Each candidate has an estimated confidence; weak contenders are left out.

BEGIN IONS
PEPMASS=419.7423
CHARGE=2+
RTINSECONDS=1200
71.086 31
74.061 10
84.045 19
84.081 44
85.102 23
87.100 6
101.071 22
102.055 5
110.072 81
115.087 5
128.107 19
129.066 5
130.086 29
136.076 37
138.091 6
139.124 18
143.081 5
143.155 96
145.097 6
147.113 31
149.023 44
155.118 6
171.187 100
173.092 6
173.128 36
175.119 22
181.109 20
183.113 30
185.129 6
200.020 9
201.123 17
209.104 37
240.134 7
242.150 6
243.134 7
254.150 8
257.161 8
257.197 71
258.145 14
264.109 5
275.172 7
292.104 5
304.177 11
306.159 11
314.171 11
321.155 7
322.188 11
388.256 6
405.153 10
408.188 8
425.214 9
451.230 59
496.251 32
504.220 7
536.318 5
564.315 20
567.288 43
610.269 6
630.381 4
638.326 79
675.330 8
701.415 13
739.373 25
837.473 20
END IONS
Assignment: HALELQK - high, 99%
Backbone bonds with an ion: 6 of 6
Protein: tRNA uridine 5-carboxymethylaminomethyl modification enzyme MnmG (mnmG, A0A0B7H0N6)
Peaks accounted for: immonium E-H2O 84.045, immonium K-NH3 84.081, immonium Q 101.071, immonium E 102.055, immonium H 110.072, y1-NH3 130.086, y1 147.113, a2 181.109, b2 209.104, y2-H2O 257.161, y2-NH3 258.145, y2 275.172, b3-H2O 304.177, int. ALE 314.171, b3 322.188, y3 388.256, b4 451.230, a5 536.318, b5 564.315, y5 630.381, y6 701.415
Another precursor seems to contribute: VTAAASYR/2 at m/z 419.72, with y1 175.119, b2 201.123, y3 425.214, y4 496.251, y5 567.288, y6 638.326, y7 739.373

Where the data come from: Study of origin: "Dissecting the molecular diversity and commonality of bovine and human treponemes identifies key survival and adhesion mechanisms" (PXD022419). The sample was digested using trypsin. Acquisition was done on Q Exactive.